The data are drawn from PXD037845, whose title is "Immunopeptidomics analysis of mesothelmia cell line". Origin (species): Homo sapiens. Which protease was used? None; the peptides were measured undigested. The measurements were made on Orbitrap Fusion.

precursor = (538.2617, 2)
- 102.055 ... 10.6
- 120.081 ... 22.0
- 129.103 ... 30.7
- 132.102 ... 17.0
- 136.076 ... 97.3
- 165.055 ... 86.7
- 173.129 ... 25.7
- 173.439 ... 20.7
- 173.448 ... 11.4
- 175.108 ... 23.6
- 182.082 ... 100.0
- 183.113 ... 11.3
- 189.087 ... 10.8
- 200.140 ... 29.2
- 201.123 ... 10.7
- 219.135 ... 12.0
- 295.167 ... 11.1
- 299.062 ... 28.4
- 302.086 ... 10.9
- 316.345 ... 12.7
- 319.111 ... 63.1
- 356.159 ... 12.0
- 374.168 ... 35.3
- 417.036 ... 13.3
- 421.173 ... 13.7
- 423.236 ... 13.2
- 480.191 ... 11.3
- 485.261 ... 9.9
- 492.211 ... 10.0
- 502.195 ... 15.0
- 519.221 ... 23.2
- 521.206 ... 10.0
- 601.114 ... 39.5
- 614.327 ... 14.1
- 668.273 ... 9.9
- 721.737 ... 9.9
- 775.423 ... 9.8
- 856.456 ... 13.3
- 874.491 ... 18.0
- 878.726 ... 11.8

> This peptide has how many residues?
9 residues.

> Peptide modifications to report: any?
No.

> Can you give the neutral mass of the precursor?
Subtract 1.00728 from the m/z and multiply the result by 2: 1074.509 Da.

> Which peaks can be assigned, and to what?
* 182.08 = y1
* 136.08 = imm(Y)
* 374.17 = b4
* 519.22 = b5-H2O
* 356.16 = b4-H2O
* 480.19 = internal NAYM
* 295.17 = y2
* 189.09 = b2
* 668.27 = b6

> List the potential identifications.
STNAYMLIY
Est. probability: 0.99
Competing matches: none